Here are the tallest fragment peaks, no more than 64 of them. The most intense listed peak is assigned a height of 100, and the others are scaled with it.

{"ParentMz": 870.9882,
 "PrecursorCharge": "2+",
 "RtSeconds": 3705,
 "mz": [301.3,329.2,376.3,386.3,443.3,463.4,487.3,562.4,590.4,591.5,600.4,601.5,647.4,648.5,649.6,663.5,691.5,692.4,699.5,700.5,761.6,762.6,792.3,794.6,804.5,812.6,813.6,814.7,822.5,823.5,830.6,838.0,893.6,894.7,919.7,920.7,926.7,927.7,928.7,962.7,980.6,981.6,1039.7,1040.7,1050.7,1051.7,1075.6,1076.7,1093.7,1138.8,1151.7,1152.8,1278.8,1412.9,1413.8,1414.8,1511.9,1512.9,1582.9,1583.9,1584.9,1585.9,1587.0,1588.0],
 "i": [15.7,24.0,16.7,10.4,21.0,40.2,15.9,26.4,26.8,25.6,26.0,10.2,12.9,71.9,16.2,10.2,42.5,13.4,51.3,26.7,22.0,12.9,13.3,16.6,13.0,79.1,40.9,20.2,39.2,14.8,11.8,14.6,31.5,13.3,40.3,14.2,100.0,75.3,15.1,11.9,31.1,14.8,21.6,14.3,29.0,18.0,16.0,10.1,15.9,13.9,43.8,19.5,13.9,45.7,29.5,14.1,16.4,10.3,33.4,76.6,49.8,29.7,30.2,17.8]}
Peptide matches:
1) [TMT6plex]-VGGFTMASLGQSK[TMT6plex], 0.99
PTMs: a TMT 6/10/11-plex tag on the N-terminus and a TMT 6/10/11-plex tag on K13; Molecular formula: C71[13C]8H131N17[15N]2O22S; Calculated mass: 1739.9646 Da; Intensity explained: 51%; Bond coverage: 12 of 12; Species: Pelagomonas calceolata; Observed mass: 1739.962 Da; Stretches of unproven order: none
Interpreted peaks:
y4 648.5
y12 1412.9
y9 1151.7
b5 691.5
y7 919.7
y2 463.4
b6 822.5
b7 893.6
b8 980.6
y12 M+1 1413.8
y8 1050.7
b4 590.4
a4 562.4
y3 591.5
b1 329.2
y5 761.6
b3 443.3
y9 M+1 1152.8
y8 M+1 1051.7
y1 376.3
a6 794.6
y4 M+1 649.6
b9-H2O 1075.6
b9 1093.7
a1 301.3
b6 M+1 823.5
b8 M+1 981.6
y7 M+1 920.7
b11 1278.8
b5 M+1 692.4
b7 M+1 894.7
b6-H2O 804.5
y5 M+1 762.6
b8-H2O 962.7
b2 386.3
a5 663.5
b9-H2O M+1 1076.7

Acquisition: The sample originates from Pelagomonas calceolata. The sample: strain: CCMP1756; material: cells; medium: Aquil synthetic seawater; mixed conditions: iron replete, deplete and resupply at high and low light, day and night, plus pooled reference; fraction: 10. Protein cleavage by trypsin. Instrument = LTQ Orbitrap Velos; fragmentation = CID. Fragment m/z values are accurate only to about 0.5.